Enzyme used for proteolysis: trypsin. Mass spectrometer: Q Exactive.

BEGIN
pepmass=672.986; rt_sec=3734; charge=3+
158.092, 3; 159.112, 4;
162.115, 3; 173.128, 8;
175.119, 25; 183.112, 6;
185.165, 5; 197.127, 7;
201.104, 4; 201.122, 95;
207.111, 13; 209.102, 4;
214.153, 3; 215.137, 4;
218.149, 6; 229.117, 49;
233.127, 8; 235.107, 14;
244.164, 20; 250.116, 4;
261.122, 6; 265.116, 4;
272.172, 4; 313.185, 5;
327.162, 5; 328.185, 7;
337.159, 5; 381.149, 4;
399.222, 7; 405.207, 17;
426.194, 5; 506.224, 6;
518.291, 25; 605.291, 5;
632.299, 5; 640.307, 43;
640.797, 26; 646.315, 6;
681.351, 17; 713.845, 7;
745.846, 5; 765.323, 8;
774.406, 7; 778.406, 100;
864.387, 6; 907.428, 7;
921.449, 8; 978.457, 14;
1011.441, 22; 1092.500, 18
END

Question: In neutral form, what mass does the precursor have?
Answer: 2015.936 Da, found by subtracting 1.00728 from the m/z and multiplying the difference by 3.

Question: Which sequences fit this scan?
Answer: DIVAQHAGDANM[+15.9949]PYITER
Confidence: near certain, 99%

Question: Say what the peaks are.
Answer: 175.119 (y1), 405.207 (y3), 518.291 (y4), 681.351 (y5), 778.406 (y6), 229.117 (b2), 328.185 (b3), 399.222 (b4), 907.428 (b9), 978.457 (b10), 1092.500 (b11), 158.092 (y1-NH3), 201.122 (a2), 197.127 (internal IT-H2O), 209.102 (internal HA), 215.137 (internal IT), 233.127 (internal PY-CO), 261.122 (internal PY), 337.159 (internal AQH), 381.149 (internal HAGD)

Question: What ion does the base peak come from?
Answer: That's y6 at m/z 778.406, in other words the last 6 residues (PYITER), charge 1+.

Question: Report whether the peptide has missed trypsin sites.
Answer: None.